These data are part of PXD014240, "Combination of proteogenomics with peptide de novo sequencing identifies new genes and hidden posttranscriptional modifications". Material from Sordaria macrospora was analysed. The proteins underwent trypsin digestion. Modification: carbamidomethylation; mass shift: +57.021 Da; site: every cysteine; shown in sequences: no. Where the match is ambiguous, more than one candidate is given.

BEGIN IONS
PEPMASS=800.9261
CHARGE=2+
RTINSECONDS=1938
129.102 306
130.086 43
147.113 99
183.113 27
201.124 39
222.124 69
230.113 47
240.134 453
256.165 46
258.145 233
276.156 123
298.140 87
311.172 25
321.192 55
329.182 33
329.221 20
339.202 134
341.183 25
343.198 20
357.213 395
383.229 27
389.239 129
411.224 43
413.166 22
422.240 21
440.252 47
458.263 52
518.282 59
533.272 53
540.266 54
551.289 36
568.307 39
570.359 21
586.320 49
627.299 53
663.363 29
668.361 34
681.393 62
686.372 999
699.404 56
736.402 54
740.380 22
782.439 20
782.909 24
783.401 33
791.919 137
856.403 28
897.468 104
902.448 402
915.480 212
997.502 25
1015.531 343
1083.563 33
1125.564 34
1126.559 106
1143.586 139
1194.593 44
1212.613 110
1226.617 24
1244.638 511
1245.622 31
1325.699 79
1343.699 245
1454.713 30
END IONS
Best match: EKVTQLTDPAEIEK (0.99)
Monoisotopic mass: 1599.8356 Da; Precursor mass error: +1.3 ppm; Bond coverage: 11 of 13; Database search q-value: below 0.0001; From protein: Fe2OG dioxygenase domain-containing protein (SMACR_02180, A0A8S8ZYS7); Taxon: Sordaria macrospora; Residues whose order the peaks leave open: T7-D8, P9-A10
Labelled peaks: y6 (686.37) | y11 (1244.64) | b2-H2O (240.13) | y8 (902.45) | b3 (357.21) | y9 (1015.53) | y1-H2O (129.10) | y12 (1343.70) | b2 (258.15) | b8 (915.48) | y10 (1143.59) | parent-H2O++ (791.92) | b3-H2O (339.20) | y3 (389.24) | y2 (276.16) | b11 (1212.61) | y10-NH3 (1126.56) | b8-H2O (897.47) | y1 (147.11) | PAE internal (298.14) | b12 (1325.70) | b6-H2O (681.39) | y4 (518.28) | b6 (699.40) | y13++ (736.40) | PAEIE internal (540.27) | b4 (458.26) | b5 (586.32) | TQ internal (230.11) | b4-H2O (440.25) | b11-H2O (1194.59) | y1-NH3 (130.09) | PAEI internal (411.22) | b5-H2O (568.31) | VT internal (201.12) | y6-H2O (668.36) | VTQ internal (329.18) | b10 (1083.56) | VT-H2O internal (183.11) | VTQ-H2O internal (311.17) | y11-H2O (1226.62) | DPAE internal (413.17) | TQL internal (343.20) | b7-H2O (782.44) | a3 (329.22)